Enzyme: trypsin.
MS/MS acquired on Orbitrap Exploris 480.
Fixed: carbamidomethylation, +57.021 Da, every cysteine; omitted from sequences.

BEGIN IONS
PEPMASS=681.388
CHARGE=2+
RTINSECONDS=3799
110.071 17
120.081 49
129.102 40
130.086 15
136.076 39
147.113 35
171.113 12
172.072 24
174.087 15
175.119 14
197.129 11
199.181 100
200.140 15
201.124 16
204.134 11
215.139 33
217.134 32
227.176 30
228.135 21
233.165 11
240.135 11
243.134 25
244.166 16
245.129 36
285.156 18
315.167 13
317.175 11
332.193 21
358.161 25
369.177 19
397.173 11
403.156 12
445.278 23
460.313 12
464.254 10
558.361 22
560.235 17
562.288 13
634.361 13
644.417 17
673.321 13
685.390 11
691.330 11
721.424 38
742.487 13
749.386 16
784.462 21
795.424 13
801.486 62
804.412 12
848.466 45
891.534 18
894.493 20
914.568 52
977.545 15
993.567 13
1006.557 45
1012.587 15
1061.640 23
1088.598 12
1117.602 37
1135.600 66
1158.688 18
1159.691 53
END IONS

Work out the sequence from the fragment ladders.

From precursor m/z 681.388 and charge 2+, the neutral mass comes to 1360.761 Da.

Beginning at water plus a proton (19.018), read the y ions from the C-terminus:
y1 147.113: +128.095 = K
y2 204.134: +57.021 = G
y3 332.193: +128.059 = Q
y4 445.278: +113.085 = L/I
y5 558.361: +113.083 = L/I
y6 721.424: +163.063 = Y
y8 891.534: +170.110 = perhaps A + V, or G + L/I (order unknown)
y9 1006.557: +115.023 = a gap consistent with D
y10 1135.600: +129.043 = E
Gap from the last y ion to MH+: 226.17 = a gap consistent with L/I + L/I

b ions: N-terminus first, starting mass one proton (1.007):
b2 227.176: +226.169 = a gap consistent with L/I + L/I
b? 804.412: +577.236 = an unread stretch

Partial sequence: {226.169}E{115.023}{170.110}YLLQGK. L stands for leucine or isoleucine, which have the same mass.

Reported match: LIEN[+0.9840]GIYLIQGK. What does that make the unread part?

Gap 226.169 -> LI (226.168)
Gap 115.023 -> N[+0.9840] (115.027)
Gap 170.110 -> GI (170.106)
Its calculated mass is 1360.760 Da, and the precursor gives 1360.761.

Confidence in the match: 0.99
Matched peaks:
129.102: y1-H2O
130.086: y1-NH3
136.076: immonium Y
147.113: y1
199.181: a2
204.134: y2
227.176: b2
315.167: y3-NH3
332.193: y3
358.161: internal IEN[+0.9840]
445.278: y4
558.361: y5
721.424: y6
804.412: b7
891.534: y8
1006.557: y9
1135.600: y10